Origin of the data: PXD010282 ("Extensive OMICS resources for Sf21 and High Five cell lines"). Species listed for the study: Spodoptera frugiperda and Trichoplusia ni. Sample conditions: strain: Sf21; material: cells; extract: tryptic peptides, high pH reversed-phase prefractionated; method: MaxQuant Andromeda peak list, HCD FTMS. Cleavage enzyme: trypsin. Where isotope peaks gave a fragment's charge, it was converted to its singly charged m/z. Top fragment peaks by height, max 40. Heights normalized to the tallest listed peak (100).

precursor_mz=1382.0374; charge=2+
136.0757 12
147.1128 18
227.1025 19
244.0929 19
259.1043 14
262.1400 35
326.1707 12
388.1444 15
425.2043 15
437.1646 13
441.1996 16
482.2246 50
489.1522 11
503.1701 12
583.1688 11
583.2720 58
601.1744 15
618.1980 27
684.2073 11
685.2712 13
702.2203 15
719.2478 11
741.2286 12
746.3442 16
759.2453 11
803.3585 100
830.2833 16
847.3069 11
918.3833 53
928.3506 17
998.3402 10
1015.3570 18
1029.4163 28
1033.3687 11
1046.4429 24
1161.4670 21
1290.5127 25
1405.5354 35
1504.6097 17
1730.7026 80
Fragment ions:
803.3585 y7
1730.7026 y15
583.2720 y5
918.3833 y8
482.2246 y4
1405.5354 y12
262.1400 y2
1029.4163 y9-17
618.1980 b6
1290.5127 y11
1046.4429 y9
1161.4670 y10
227.1025 internal-EP
244.0929 internal-NE
147.1128 y1
1015.3570 b11-18
1504.6097 y13
441.1996 internal-PEVD
830.2833 b9-17
425.2043 y3
601.1744 b6-17
702.2203 b7-17
388.1444 internal-SGNE
259.1043 internal-SGN
437.1646 internal-N[+0.9840]GYT
685.2712 internal-PEVDED
136.0757 immonium Y
326.1707 internal-PEV
847.3069 b9
1033.3687 b11
719.2478 b7
489.1522 b5
759.2453 b8-17
What it could be:
1. DDSGNETGAGEPEVDEDQN[+0.9840]GYTGYDK - 0.99
Modifications: deamidation on N19 | Chemical formula: C111H159N29O54 | Precursor error: +0.6 ppm | Intensity explained: 90% | Bond coverage: 17 of 25